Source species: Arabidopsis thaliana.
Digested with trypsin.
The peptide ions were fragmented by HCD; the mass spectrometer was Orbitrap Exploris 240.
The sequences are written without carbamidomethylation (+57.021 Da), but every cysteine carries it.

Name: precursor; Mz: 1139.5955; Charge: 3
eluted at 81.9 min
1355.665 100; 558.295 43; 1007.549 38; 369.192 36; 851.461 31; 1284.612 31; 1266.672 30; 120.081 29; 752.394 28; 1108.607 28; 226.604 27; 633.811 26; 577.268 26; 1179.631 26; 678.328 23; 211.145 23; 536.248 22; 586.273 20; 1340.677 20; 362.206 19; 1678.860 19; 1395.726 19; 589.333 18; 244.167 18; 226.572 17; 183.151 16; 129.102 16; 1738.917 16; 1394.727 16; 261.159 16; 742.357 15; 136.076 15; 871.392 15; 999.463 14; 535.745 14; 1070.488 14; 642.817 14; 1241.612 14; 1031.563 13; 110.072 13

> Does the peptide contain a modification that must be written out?
None.

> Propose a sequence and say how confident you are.
1) NRAEEAAEQATLAPLIGSSIQSATGVVYNITGGK 0.99

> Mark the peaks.
y1-H2O at 129.102, imm. Y at 136.076, internal PL-CO at 183.151, internal PL at 211.145, y3 at 261.159, y4 at 362.206, b10++ at 535.745, b11-H2O++ at 577.268, b11++ at 586.273, y6 at 589.333, b12-H2O++ at 633.811, b12++ at 642.817, b13++ at 678.328, b7 at 742.357, y7 at 752.394, y8 at 851.461, b8 at 871.392, b9 at 999.463, y10 at 1007.549, y21++ at 1031.563, b10 at 1070.488, y11 at 1108.607, y12 at 1179.631, y13 at 1266.672, b12 at 1284.612, b13 at 1355.665, y14 at 1394.727, y14 isotope at 1395.726, b16 at 1678.860, y18 at 1738.917